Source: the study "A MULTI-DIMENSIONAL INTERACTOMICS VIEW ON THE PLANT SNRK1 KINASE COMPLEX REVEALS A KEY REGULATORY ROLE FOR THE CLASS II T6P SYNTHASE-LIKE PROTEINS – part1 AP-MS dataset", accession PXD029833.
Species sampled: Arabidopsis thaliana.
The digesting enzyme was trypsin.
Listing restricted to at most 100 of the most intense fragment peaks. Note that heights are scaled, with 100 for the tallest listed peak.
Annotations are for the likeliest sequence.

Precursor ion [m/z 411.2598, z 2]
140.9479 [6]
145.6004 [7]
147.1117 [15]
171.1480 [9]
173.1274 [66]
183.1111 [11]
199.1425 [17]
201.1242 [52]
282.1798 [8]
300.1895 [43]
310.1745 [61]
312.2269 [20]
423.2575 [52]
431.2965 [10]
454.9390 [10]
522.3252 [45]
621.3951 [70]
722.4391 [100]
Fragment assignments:
y1 +K 147.1117
y2 +Y 310.1745
y4 +LV 522.3252
y6 +SI 722.4391
b3 +VSI 300.1895
b3-H2O 282.1798
Top hit: VSILVYK
Match probability: 90%
Next best: n/a
Modifications: none
Chemical formula: C40H68N8O10
Theoretical neutral mass: 820.5058 Da
Precursor error: -1.0 ppm
Intensity explained: 45%
Bond coverage: 4 of 6
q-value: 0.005
Precursor neutral mass: 820.505 Da